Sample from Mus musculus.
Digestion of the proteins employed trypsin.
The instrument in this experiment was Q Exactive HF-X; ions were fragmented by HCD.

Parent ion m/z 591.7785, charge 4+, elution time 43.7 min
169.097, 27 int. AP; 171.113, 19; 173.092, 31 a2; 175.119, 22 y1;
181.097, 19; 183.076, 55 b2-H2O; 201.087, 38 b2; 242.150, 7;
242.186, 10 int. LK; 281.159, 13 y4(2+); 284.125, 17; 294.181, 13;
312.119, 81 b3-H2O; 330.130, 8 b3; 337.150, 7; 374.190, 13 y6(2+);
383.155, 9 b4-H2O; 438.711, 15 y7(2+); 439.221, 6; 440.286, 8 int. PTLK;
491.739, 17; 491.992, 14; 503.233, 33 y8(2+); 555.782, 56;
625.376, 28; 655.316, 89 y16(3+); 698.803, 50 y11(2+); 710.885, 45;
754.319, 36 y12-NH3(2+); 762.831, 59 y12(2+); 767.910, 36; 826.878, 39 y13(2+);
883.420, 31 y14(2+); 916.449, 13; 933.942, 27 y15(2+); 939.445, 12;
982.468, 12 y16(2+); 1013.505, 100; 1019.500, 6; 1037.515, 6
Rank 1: EAEAPTLKQFEDEEGEERTR
Match confidence: confident, 99%
Alternative assignments: none close
Modifications: none; Elemental formula: C98H154N28O40; Precursor error: -1.2 ppm; Protein's organism: Mus musculus; Measured neutral mass: 2363.085 Da